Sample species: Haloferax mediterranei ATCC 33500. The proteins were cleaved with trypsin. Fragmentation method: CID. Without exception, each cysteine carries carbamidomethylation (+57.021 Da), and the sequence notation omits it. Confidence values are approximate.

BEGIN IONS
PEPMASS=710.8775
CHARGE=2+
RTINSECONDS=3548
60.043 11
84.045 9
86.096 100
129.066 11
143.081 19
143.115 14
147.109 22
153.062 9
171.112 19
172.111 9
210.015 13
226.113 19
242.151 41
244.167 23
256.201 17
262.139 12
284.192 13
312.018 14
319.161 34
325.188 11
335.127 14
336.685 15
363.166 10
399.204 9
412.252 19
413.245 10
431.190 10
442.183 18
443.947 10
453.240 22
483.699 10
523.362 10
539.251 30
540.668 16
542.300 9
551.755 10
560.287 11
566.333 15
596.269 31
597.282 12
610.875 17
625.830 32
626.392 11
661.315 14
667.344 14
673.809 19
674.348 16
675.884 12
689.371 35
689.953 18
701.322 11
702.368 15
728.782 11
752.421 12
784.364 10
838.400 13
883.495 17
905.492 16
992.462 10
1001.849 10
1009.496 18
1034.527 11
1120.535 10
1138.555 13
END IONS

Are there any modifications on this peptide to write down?
Yes. Mods: carbamylation on K5.

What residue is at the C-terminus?
That is lysine (K).

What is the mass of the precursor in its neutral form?
1419.740 Da, from (m/z − 1.00728) × 2.

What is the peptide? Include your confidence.
GLIQK[Carbamyl]ELGGYGDK
Match confidence: 90%

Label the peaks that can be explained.
immonium E-H2O at 84.05 | immonium L/I at 86.10 | a2 at 143.12 | b2 at 171.11 | a3 at 256.20 | y2 at 262.14 | b3 at 284.19 | y3 at 319.16 | b4 at 412.25 | b7++ at 413.25 | y5 at 539.25 | b5-NH3 at 566.33 | y6 at 596.27 | y11++ at 625.83 | p-NH3++ at 702.37 | y8 at 838.40 | y9-NH3 at 992.46 | y9 at 1009.50 | y10-NH3 at 1120.54

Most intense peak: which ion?
Identity of m/z 86.096: immonium L/I - the immonium ion of leucine or isoleucine.